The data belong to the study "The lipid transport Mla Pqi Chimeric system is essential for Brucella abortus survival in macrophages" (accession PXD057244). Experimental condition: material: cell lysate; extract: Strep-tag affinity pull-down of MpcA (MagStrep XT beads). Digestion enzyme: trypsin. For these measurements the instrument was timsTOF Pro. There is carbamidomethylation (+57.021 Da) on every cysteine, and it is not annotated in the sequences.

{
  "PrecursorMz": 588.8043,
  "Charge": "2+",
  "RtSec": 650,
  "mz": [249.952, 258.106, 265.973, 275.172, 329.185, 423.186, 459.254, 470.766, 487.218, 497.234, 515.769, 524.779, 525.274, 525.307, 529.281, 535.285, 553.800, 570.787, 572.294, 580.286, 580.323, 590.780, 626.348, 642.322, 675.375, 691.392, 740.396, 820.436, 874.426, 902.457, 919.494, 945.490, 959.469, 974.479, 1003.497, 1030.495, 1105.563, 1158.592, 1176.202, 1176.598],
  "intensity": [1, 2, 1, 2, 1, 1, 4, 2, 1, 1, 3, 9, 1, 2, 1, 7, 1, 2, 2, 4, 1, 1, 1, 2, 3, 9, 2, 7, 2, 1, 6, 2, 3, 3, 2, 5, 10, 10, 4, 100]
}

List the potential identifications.
  AGEVERPYAGK | 99%

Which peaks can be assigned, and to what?
258.11 b3
275.17 y3
515.77 y9-H2O^2+
524.78 y9^2+
535.29 y5
580.29 precursor-NH3^2+
642.32 b6
691.39 y6
820.44 y7
902.46 y8-NH3
919.49 y8
1030.50 b10
1105.56 y10
1176.60 precursor

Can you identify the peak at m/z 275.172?
m/z 275.172 is due to y3, that is, the last 3 residues (AGK), charge 1+.

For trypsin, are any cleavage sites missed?
Missed cleavages: none.

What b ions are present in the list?
b3, b6 and b10.